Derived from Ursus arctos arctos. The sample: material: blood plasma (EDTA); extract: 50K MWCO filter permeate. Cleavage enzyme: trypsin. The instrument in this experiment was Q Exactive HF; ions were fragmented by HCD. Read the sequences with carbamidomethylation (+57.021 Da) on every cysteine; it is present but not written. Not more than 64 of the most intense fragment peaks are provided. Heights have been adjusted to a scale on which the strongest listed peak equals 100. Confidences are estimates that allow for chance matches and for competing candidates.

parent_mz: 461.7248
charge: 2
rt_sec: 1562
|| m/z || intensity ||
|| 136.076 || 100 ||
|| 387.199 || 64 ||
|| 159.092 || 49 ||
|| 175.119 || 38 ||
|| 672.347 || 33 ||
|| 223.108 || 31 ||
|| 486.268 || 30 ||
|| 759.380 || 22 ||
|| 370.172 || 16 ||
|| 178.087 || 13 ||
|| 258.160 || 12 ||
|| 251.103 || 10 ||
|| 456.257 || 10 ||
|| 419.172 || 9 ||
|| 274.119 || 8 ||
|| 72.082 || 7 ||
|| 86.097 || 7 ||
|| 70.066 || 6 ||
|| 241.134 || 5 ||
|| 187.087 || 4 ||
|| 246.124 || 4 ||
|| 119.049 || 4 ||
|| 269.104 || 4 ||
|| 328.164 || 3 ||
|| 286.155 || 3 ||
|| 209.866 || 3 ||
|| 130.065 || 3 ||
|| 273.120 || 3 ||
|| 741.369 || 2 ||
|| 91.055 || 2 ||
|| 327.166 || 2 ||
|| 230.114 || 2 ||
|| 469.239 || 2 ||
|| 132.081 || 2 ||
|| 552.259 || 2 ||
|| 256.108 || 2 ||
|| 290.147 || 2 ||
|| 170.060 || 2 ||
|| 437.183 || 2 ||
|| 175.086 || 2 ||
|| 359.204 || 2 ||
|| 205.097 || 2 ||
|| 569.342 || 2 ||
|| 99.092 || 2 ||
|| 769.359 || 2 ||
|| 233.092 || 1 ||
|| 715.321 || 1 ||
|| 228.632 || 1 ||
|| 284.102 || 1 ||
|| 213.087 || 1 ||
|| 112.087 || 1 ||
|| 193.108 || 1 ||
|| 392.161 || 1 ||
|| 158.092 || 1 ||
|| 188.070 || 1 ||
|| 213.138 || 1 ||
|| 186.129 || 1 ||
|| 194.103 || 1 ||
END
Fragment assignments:
* 70.066 = imm(P)
* 72.082 = imm(V)
* 112.087 = imm(R-NH3)
* 136.076 = imm(Y)
* 158.092 = y1-NH3
* 159.092 = imm(W)
* 175.119 = y1
* 213.087 = int(PD)
* 223.108 = a2
* 233.092 = b2-H2O
* 246.124 = int(SW-CO)
* 251.103 = b2
* 256.108 = int(SW-H2O)
* 258.160 = int(WV-CO)
* 273.120 = y2-NH3
* 274.119 = int(SW)
* 286.155 = int(WV)
* 290.147 = y2
* 328.164 = y5-NH3++
* 370.172 = y3-NH3
* 387.199 = y3
* 419.172 = b3-H2O
* 437.183 = b3
* 469.239 = y4-NH3
* 486.268 = y4
* 672.347 = y5
* 741.369 = y6-H2O
* 759.380 = y6
Best hit: YSWVPDR [very high, 99%]
Modified residues: none
Chemical formula: C43H59N11O12
Calculated monoisotopic mass: 921.4345 Da
Mass error: +0.6 ppm
Cleavages seen: 6 of 6
From protein: Ig-like domain-containing protein (A0A452TSB7)
Position in protein: 80-86
Measured neutral mass: 921.435 Da
Order not fixed by the main ion series: none